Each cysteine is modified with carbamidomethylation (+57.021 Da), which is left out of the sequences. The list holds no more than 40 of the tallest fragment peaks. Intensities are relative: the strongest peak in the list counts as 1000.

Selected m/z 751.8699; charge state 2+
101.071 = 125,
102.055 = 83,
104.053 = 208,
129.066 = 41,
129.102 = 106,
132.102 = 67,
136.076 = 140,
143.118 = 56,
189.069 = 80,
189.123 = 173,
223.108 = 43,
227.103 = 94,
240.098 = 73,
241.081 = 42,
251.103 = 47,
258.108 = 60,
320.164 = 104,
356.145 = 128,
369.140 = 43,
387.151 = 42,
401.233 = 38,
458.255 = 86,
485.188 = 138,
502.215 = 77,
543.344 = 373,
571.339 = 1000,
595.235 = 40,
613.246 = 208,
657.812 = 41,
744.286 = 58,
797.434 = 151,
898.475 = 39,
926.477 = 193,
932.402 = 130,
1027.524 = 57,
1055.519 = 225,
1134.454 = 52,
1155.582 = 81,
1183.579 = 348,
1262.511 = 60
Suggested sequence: RIMGIPEEEQMGL [99%]
Modifications: none | Theoretical neutral mass: 1501.7269 Da | Explained intensity: 86% | Cleavages seen: 9 of 12 | Protein: Myosin-9 (MYH9, P35579) | Location: 327-339 | Measured neutral mass: 1501.725 Da
Annotation: 101.071 (imm. Q), 102.055 (imm. E), 104.053 (imm. M), 132.102 (y1), 189.069 (int. MG), 189.123 (y2), 227.103 (int. PE), 240.098 (int. EQ-18), 258.108 (int. EQ), 320.164 (y3), 356.145 (int. PEE), 369.140 (int. EEQ-18), 387.151 (int. EEQ), 401.233 (b3), 458.255 (b4), 485.188 (int. PEEE), 543.344 (a5), 571.339 (b5), 613.246 (int. PEEEQ), 657.812 (b11^2), 744.286 (int. PEEEQM), 797.434 (b7), 898.475 (a8), 926.477 (b8), 932.402 (y8), 1027.524 (a9), 1055.519 (b9), 1155.582 (a10), 1183.579 (b10)

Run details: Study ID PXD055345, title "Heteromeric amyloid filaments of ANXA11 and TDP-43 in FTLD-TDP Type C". In terms of species, the sample is from Homo sapiens. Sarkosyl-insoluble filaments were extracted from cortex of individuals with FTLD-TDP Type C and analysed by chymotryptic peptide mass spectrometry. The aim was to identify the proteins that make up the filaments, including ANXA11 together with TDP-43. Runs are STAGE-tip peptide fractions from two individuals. The proteins had been digested by chymotrypsin. The fragmentation method was HCD, and the measurements were made on Q Exactive Plus.